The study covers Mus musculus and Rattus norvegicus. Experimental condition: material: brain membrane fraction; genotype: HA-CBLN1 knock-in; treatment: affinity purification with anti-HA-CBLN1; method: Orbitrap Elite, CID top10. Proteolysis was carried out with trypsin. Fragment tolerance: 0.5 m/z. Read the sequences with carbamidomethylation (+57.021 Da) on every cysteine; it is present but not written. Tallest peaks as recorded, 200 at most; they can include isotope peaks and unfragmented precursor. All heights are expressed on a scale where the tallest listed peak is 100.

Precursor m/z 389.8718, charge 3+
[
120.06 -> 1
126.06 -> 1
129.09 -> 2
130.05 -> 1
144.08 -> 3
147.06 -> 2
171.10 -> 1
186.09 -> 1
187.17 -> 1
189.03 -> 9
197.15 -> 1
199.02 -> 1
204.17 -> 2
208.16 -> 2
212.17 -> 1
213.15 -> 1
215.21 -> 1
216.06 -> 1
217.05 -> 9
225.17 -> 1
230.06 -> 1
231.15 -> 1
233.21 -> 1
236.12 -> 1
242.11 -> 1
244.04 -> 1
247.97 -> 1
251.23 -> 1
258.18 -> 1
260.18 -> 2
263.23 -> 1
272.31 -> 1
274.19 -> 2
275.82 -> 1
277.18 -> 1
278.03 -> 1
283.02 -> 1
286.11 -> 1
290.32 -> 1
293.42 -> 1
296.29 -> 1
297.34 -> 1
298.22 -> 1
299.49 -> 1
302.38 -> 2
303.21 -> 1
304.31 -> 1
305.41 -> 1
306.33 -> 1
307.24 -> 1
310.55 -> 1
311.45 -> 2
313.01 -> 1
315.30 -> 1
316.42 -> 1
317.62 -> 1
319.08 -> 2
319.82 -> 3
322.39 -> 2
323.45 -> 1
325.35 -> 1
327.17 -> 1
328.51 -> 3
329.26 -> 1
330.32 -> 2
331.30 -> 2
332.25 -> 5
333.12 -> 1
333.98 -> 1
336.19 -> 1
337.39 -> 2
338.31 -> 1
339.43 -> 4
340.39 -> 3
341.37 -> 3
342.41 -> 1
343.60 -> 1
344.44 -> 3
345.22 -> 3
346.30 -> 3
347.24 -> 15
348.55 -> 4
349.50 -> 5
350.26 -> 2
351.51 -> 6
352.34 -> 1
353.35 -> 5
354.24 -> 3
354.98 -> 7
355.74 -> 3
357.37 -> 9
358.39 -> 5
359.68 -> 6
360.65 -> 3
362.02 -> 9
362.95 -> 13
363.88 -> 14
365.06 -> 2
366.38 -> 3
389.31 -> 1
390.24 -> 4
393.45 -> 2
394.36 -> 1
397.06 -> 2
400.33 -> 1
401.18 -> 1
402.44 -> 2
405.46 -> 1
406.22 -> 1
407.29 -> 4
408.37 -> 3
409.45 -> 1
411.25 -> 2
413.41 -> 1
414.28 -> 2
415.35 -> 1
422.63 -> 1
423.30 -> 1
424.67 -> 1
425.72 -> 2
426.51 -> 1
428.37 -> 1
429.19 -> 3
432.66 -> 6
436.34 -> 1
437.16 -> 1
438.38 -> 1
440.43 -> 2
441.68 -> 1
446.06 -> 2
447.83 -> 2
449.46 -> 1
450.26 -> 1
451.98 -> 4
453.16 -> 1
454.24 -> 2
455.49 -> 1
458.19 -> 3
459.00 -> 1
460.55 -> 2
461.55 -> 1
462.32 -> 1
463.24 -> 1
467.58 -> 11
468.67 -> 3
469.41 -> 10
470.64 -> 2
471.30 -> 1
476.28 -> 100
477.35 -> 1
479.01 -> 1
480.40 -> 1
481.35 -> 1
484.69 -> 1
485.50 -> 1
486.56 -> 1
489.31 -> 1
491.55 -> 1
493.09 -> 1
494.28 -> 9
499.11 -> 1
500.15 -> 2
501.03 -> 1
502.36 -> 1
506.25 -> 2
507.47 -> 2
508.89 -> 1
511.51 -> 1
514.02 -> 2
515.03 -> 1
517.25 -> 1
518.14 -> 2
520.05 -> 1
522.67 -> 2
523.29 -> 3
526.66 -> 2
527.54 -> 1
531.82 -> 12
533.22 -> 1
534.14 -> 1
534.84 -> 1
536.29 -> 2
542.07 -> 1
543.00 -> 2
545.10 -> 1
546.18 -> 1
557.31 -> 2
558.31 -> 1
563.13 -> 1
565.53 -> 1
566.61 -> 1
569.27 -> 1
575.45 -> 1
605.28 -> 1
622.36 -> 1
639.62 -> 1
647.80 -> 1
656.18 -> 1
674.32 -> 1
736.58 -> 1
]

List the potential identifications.
DTSKNQFSLK
Estimated confidence: 0.99

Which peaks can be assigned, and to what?
260.18 -> y2, 347.24 -> y3, 494.28 -> y4, 476.28 -> y8++, 217.05 -> b2, 189.03 -> a2, 467.58 -> y8-H2O++ or y8-NH3++

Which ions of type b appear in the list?
b2.

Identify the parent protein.
Immunoglobulin heavy variable V3-3 (Ighv3-3, A0A0A6YWL2, Mus musculus), residues 91 to 100 (other genes whose proteins hold it: 1).

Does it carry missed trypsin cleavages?
No cut occurred after K4, so the count is 1.

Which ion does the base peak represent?
m/z 476.28 represents y8++, namely the last 8 residues (SKNQFSLK), charge 2+.